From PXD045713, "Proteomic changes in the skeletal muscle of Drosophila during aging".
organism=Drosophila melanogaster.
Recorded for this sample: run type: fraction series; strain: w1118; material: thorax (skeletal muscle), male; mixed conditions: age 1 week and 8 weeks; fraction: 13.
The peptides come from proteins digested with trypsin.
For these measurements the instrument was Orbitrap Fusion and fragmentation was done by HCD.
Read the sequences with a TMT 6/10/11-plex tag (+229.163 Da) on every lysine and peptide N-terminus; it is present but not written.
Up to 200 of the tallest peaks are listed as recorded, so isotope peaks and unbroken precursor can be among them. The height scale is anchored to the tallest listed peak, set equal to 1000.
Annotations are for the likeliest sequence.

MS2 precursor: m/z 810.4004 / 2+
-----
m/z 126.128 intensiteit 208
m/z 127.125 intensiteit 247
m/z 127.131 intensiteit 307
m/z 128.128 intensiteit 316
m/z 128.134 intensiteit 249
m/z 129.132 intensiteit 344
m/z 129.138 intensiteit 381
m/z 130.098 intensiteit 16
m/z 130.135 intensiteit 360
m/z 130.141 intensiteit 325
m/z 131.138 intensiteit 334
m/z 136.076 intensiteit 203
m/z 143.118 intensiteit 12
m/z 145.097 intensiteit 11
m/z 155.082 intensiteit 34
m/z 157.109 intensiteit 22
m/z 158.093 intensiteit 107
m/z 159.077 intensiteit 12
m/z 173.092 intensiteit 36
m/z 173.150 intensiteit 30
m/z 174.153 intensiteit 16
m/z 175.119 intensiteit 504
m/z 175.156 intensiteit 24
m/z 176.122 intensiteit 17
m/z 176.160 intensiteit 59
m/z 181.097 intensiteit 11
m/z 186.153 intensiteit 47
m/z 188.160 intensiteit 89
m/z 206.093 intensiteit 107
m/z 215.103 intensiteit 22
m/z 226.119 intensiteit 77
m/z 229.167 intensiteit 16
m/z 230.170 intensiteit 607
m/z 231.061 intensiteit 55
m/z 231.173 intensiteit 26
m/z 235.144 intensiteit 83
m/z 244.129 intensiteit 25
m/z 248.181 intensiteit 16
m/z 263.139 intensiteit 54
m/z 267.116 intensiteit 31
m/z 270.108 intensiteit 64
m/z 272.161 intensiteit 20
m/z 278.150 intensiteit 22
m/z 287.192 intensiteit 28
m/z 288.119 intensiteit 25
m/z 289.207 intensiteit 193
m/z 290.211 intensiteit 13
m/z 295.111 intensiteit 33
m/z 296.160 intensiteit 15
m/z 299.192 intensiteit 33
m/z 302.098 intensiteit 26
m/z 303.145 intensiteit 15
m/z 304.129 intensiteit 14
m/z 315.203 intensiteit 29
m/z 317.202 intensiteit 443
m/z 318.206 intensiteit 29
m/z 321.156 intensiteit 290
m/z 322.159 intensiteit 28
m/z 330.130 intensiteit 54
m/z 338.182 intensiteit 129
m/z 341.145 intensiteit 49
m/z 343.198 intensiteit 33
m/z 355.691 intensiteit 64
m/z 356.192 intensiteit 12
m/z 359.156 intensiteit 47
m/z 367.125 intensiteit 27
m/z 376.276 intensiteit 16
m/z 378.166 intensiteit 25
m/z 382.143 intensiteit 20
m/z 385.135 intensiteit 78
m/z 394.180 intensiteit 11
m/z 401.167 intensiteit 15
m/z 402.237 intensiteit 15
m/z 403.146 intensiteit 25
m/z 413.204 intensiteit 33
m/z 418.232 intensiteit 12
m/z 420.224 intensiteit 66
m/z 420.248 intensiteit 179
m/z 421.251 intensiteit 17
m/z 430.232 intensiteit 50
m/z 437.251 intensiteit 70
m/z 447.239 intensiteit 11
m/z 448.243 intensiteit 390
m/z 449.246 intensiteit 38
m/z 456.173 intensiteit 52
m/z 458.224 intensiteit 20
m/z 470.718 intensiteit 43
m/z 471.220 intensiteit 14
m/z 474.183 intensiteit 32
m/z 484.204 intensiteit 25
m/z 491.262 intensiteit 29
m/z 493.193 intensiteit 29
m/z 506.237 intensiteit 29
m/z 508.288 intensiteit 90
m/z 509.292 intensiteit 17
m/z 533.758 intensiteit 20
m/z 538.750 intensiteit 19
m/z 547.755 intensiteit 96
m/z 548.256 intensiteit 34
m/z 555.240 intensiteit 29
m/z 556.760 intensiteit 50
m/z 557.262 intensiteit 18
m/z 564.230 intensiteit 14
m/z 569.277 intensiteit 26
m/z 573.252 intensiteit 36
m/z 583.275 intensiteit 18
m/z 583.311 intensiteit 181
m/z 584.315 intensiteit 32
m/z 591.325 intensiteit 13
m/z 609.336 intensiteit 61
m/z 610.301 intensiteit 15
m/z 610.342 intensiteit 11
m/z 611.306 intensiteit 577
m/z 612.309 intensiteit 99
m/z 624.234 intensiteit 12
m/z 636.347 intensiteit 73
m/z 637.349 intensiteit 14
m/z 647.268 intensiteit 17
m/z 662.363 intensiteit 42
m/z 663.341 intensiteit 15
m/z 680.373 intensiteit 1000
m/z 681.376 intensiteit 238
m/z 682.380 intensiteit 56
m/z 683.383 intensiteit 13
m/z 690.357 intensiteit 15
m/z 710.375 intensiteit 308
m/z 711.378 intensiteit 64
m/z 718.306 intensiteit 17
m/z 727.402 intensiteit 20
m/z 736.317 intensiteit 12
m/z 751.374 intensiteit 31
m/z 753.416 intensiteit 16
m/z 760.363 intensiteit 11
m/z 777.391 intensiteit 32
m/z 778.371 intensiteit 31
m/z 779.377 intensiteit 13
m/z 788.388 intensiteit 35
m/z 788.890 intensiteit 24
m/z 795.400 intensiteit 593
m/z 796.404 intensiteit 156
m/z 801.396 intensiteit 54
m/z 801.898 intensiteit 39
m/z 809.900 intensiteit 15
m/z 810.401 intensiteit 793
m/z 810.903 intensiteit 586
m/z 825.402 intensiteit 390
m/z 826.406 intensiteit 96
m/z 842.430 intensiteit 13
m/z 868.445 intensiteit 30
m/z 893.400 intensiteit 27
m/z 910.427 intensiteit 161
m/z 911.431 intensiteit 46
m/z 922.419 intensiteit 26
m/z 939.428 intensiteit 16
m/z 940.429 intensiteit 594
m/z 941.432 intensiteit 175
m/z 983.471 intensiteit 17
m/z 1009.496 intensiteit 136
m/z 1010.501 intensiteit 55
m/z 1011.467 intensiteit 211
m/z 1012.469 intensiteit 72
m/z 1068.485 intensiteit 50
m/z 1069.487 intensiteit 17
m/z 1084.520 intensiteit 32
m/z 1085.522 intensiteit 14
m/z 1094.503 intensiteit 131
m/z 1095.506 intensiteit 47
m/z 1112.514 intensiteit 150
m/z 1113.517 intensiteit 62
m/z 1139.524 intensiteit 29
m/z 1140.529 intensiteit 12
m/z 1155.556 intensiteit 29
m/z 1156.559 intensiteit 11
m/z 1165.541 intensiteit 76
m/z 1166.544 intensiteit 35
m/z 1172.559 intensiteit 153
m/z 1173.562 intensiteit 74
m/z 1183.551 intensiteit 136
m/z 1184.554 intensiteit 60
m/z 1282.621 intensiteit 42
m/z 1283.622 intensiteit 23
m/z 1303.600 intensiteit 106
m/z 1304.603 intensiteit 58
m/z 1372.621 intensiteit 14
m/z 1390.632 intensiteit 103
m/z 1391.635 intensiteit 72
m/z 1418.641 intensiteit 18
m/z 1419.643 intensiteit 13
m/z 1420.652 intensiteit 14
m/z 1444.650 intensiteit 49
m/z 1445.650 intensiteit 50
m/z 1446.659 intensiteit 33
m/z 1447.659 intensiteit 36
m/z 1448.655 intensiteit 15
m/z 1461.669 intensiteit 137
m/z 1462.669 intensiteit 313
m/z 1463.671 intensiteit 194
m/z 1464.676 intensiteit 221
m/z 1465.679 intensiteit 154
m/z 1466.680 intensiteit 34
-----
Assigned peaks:
- 175.12: y1
- 338.18: y2
- 437.25: y3
- 508.29: y4
- 609.34: y5
- 680.37: y6
- 795.40: y7
- 910.43: y8
- 1009.50: y9
- 1172.56: y10
- 1303.60: y11
- 317.20: b1
- 448.24: b2
- 611.31: b3
- 710.38: b4
- 825.40: b5
- 940.43: b6
- 1011.47: b7
- 1112.51: b8
- 1183.55: b9
- 1282.62: b10
- 157.11: y1-H2O
- 158.09: y1-NH3
- 321.16: y2-NH3
- 420.22: y3-NH3
- 491.26: y4-NH3
- 591.33: y5-H2O
- 662.36: y6-H2O
- 663.34: y6-NH3
- 777.39: y7-H2O
- 778.37: y7-NH3
- 893.40: y8-NH3
- 430.23: b2-H2O
- 922.42: b6-H2O
- 1094.50: b8-H2O
- 1165.54: b9-H2O
- 289.21: a1
- 420.25: a2
- 583.31: a3
- 682.38: a4
- 983.47: a7
- 1084.52: a8
- 1155.56: a9
- 801.40: p-H2O++
- 810.40: p++
- 145.10: int(AT-CO)
- 155.08: int(AT-H2O)
- 173.09: int(AT)
- 215.10: int(VD)
- 226.12: int(ATA-H2O)
- 231.06: int(DD)
- 235.14: int(YV-CO)
- 244.13: int(ATA)
- 263.14: int(YV)
- 267.12: int(MY-CO)
- 270.11: int(DAT-H2O)
- 272.16: int(TAV)
- 288.12: int(DAT)
- 295.11: int(MY)
- 302.10: int(DDA)
- 330.13: int(VDD)
- 343.20: int(ATAV)
- 359.16: int(DATA)
- 378.17: int(YVD)
- 394.18: int(MYV)
- 401.17: int(VDDA)
- 403.15: int(DDAT)
- 493.19: int(YVDD)
- 136.08: Y immonium
- 230.17: cleaved tag
- 126.13: reporter
- 127.13: reporter
- 127.13: reporter
- 128.13: reporter
- 128.13: reporter
- 129.13: reporter
- 129.14: reporter
- 130.14: reporter
- 130.14: reporter
- 131.14: reporter
- 176.12: y1 M+1
- 231.17: cleaved tag M+1
- 290.21: a1 M+1
- 318.21: b1 M+1
- 322.16: y2-NH3 M+1
- 421.25: a2 M+1
- 449.25: b2 M+1
- 509.29: y4 M+1
- 584.32: a3 M+1
- 610.34: y5 M+1
- 612.31: b3 M+1
- 681.38: y6 M+1
- 683.38: a4 M+1
- 711.38: b4 M+1
- 779.38: y7-NH3 M+1
- 796.40: y7 M+1
- 801.90: p-H2O++ M+1
- 810.90: p++ M+1
- 826.41: b5 M+1
- 911.43: y8 M+1
- 941.43: b6 M+1
- 1010.50: y9 M+1
- 1012.47: b7 M+1
- 1085.52: a8 M+1
- 1095.51: b8-H2O M+1
- 1113.52: b8 M+1
- 1156.56: a9 M+1
- 1166.54: b9-H2O M+1
- 1173.56: y10 M+1
- 1184.55: b9 M+1
- 1283.62: b10 M+1
- 1304.60: y11 M+1
Ranked matches:
#1 SMYVDDATAVYR 99%
Formula: C68[13C]4H111N16[15N]O23S
Calculated mass: 1618.7864 Da
Precursor mass error: -0.1 ppm
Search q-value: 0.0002
Precursor neutral mass: 1618.786 Da
Residues whose order the peaks leave open: none